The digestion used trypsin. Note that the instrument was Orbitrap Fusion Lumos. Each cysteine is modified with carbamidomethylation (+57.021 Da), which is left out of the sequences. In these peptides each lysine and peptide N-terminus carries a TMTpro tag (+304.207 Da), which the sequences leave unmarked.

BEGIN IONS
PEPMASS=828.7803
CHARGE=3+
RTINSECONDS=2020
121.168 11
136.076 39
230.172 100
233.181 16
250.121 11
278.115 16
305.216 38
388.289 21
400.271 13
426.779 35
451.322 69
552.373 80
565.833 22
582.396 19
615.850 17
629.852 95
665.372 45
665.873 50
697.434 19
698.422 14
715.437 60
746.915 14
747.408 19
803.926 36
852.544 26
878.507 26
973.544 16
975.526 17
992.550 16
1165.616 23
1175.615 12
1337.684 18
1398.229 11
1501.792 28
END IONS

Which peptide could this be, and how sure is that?
KDYNEAYNYYTK - 0.99

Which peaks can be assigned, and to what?
y1 451.322
y2 552.373
y3 715.437
y4 878.507
y5 992.550
b2 852.544
b2++ 426.779
b5++ 629.852
b6++ 665.372
b7++ 746.915
b8++ 803.926
y3-H2O 697.434
y3-NH3 698.422
y5-NH3 975.526
y8-H2O 1337.684
int(YN-CO) 250.121
int(YN) 278.115
imm Y 136.076
tag ion 305.216
b6++ M+1 665.873

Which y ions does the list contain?
y1, y2, y3, y4 and y5.

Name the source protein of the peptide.
DnaJ homolog subfamily C member 7 (Dnajc7, Q9QYI3), residues 42 to 53.